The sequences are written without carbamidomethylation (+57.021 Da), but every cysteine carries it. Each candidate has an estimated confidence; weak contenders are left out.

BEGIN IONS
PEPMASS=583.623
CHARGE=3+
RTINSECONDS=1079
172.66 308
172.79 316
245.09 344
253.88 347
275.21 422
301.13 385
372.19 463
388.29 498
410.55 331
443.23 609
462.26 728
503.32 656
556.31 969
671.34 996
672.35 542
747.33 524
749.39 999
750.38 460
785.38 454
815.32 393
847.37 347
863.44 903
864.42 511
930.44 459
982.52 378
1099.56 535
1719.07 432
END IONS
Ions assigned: 275.21 y2, 388.29 y3, 503.32 y4, 749.39 y6, 863.44 y7, 372.19 b3, 443.23 b4, 556.31 b5, 671.34 b6, 785.38 b7
Peptide candidates:
  KQDALDNTNDMDLKK | very high
Intensity explained: 49%; Bond coverage: 10 of 14; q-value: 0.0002; Stretches of unproven order: K1-D3, D10-M11

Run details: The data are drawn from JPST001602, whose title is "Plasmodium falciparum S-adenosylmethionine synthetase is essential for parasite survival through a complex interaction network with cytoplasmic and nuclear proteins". Biotin labelling (50 µM); streptavidin bead enrichment; SP3 tryptic digestion; nanoLC on HSS-T3 C18 with a 40-min gradient; Orbitrap Exploris 480 positive-mode DDA Top10; label-free quantification in MaxQuant; three technical replicates. The sample: organism: Plasmodium falciparum; strain: NF54; extract: streptavidin pull-down of biotinylated proteins; method: nanoLC-MS/MS Orbitrap Exploris 480 DDA positive mode. The digest was prepared with trypsin. Fragmentation method: HCD.